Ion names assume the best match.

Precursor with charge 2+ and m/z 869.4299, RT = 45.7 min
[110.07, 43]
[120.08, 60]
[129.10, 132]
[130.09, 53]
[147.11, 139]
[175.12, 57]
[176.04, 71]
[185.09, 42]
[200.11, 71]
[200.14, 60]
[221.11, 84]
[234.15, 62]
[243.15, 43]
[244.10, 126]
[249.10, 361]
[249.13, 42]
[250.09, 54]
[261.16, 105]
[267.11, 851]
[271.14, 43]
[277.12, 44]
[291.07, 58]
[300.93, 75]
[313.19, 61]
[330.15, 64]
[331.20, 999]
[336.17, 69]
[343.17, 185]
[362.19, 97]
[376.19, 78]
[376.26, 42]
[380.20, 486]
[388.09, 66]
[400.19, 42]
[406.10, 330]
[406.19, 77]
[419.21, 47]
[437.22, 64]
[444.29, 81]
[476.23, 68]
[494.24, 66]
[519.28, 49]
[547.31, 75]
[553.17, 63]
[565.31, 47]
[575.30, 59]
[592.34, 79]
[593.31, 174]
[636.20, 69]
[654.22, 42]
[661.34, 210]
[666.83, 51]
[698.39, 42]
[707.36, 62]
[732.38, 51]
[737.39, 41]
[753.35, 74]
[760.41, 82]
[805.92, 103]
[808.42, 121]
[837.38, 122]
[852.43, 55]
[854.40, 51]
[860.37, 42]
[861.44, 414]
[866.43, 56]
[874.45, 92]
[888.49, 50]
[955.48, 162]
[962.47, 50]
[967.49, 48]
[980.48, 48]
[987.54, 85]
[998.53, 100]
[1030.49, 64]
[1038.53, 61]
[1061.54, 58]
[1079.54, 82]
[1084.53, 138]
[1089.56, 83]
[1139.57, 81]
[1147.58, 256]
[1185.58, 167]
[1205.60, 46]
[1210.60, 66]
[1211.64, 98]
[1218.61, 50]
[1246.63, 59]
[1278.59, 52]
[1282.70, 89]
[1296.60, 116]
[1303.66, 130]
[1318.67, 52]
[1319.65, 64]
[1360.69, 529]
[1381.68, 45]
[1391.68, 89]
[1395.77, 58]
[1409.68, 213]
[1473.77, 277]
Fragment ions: y1 +R = 175.12; y3 +C[Carbamidomethyl]A = 406.19; y4 +I = 519.28; y6 +NV = 732.38; y8 +GV = 888.49; y10 +NS = 1089.56; y11 +E = 1218.61; y12 +T = 1319.65; b2 +EF = 277.12; b4 +AA = 419.21; b3-H2O = 330.15; a2 = 249.13; imm(F) = 120.08
Interpretation: EFAATENSGVNVIC[Carbamidomethyl]AR (highly likely, 90%)
Mods: carbamidomethylation on C14
Elemental formula: C72H116N22O26S
Intensity explained: 6%
Bonds covered: 9 of 15
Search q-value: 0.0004
Protein match: Ribosome-binding ATPase YchF (ychF, A0AAW9KBN5)
Location: 227-242
Neutral mass: 1736.845 Da
Order not shown by the fragments: E1-F2, N7-S8, G9-V10, N11-V12, C14-A15

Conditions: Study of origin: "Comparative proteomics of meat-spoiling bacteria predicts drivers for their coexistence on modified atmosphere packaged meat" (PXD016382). Conditions of this sample: material: bacterial cells; medium: meat simulation medium; time: exponential growth phase. Peptides were produced with trypsin as the protease. Mass spectrometer Q Exactive HF-X, fragmentation HCD.